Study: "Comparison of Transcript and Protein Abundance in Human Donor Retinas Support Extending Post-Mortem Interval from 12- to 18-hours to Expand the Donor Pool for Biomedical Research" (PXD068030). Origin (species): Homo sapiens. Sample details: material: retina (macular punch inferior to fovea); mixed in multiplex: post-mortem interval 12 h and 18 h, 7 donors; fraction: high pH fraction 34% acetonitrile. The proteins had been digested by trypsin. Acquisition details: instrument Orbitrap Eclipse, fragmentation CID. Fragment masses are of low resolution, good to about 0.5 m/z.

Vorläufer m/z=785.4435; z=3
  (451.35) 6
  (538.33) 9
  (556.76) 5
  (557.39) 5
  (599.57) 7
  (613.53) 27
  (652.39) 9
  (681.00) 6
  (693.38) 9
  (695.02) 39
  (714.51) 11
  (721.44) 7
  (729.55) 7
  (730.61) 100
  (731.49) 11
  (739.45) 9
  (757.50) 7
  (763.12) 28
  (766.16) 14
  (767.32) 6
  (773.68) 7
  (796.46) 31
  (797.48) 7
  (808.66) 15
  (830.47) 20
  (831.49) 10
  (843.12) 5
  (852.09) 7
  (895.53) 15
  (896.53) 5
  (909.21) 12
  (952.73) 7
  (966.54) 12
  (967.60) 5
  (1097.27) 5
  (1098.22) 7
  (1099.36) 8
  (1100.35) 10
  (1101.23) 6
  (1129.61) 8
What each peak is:
| m/z | ion |
|---|---|
| 730.61 | b12++ |
| 695.02 | b11++ |
| 796.46 | y5+ |
| 763.12 | y13++ |
| 613.53 | b10++ |
| 830.47 | b5+ |
| 895.53 | y6+ |
| 808.66 | b14++ |
| 966.54 | y7+ |
| 909.21 | b16++ |
| 714.51 | y12++ |
| 739.45 | y4+ |
| 693.38 | b4+ |
| 538.33 | y2+ |
| 652.39 | y3+ |
| 1129.61 | y8+ |
| 797.48 | y5+ M+1 |
| 852.09 | b15++ |
| 952.73 | b17++ |
| 451.35 | y1+ |
| 843.12 | b15-H2O++ |
| 896.53 | y6+ M+1 |
| 556.76 | b9++ |
| 967.60 | y7+ M+1 |
Top candidate: (tmtpro)-AVAFHPAGGLYAVGSNSK(tmtpro), probability 99%
Modified residues: a TMTpro tag on the N-terminus and a TMTpro tag on K18 | Elemental formula: C95[13C]14H170N24[15N]4O29 | Calculated monoisotopic mass: 2353.3040 Da | Bond coverage: 12 of 17 | Protein: WD repeat-containing protein 47 (WDR47, O94967) | Protein positions: 611-628 | Protein's organism: Homo sapiens | Observed mass: 2353.309 Da | Order not fixed by the main ion series: A1-F4, A7-G9